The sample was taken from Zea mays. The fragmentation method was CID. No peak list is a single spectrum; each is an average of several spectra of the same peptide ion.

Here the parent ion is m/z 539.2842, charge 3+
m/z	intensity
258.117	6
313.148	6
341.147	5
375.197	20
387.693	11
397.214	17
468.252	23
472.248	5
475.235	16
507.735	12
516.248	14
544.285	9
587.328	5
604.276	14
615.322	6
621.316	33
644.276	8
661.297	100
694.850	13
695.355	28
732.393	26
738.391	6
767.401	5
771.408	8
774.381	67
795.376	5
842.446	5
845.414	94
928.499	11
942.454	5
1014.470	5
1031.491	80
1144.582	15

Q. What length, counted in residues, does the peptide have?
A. Residues: 13.

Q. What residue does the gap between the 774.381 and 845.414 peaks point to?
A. The observed gap, 71.033, agrees with the residue mass of alanine (A), 71.037.

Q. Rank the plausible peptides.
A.
#1 NLFPIWALGEYHR, 99%

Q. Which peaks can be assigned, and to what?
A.
- 475.235: y3 +YHR
- 604.276: y4 +E
- 661.297: y5 +G
- 774.381: y6 +L
- 387.693: y6²⁺
- 845.414: y7 +A
- 1031.491: y8 +W
- 516.248: y8²⁺
- 1144.582: y9 +I
- 621.316: y10²⁺ +P
- 694.850: y11²⁺ +F
- 375.197: b3 +NLF
- 472.248: b4 +P
- 771.408: b6 +IW
- 842.446: b7 +A
- 644.276: y5-NH3
- 1014.470: y8-NH3
- 507.735: y8-NH3²⁺
- 258.117: internal WA
- 397.214: internal PIW
- 468.252: internal PIWA
- 544.285: internal FPIW

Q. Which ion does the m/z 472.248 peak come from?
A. For m/z 472.248, the assignment is b4: the first 4 residues (NLFP), charge 1+.

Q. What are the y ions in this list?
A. y3, y4, y5, y6, y7, y8, y9, y10 and y11.

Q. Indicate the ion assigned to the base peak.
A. It is y5 at m/z 661.297: the last 5 residues (GEYHR), charge 1+.